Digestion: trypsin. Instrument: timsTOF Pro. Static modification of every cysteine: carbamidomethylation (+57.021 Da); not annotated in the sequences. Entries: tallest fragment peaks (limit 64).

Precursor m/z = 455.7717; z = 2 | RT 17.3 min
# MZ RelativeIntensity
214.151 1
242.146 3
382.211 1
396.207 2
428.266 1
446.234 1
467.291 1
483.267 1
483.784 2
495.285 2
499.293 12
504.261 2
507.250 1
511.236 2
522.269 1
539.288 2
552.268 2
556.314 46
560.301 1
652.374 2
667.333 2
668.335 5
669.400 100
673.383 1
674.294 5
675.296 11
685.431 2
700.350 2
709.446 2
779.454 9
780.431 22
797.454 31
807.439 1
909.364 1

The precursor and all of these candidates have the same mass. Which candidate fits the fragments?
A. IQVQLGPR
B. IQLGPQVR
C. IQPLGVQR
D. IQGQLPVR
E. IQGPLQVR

Result: B, IQLGPQVR. Per candidate, the matched b and y ions number 3 for A, 5 for B, 3 for C, 3 for D and 3 for E.

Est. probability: 99%
Fragment assignments: a2 (214.151); b2 (242.146); y4 (499.293); y5-17 (539.288); y5 (556.314); y6-17 (652.374); y6 (669.400); y7-17 (780.431); y7 (797.454)